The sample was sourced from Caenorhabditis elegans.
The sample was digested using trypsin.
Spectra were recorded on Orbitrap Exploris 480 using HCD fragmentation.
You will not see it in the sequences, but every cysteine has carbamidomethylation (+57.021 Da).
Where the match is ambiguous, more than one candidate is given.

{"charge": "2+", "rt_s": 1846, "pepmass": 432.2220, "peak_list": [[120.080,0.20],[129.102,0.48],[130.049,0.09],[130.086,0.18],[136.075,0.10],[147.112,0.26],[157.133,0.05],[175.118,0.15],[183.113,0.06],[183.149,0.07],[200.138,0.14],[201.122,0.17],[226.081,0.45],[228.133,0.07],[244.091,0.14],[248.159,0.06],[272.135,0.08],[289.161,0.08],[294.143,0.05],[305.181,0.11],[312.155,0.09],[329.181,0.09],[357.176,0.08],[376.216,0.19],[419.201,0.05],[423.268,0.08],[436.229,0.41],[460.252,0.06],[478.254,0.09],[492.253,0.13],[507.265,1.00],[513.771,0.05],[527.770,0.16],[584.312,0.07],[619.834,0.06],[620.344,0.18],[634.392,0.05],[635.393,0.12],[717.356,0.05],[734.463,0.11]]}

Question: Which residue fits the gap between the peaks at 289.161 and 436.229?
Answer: The difference is 147.068, which corresponds to phenylalanine (F), residue mass 147.068.

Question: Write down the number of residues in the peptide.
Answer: It contains 7 residues.

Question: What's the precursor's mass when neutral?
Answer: The neutral mass is 862.429 Da, from (m/z − 1.00728) × 2.

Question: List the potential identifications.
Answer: (ac)-SNIAFNR
Match probability: 0.99

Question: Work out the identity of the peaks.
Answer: 120.080 is Imm-F, 130.049 is b1, 175.118 is y1, 200.138 is internal NI-28, 226.081 is b2-18, 228.133 is internal NI, 244.091 is b2, 272.135 is y2-17, 289.161 is y2, 329.181 is a3, 357.176 is b3, 419.201 is y3-17, 436.229 is y3, 507.265 is y4, 620.344 is y5, 717.356 is y6-17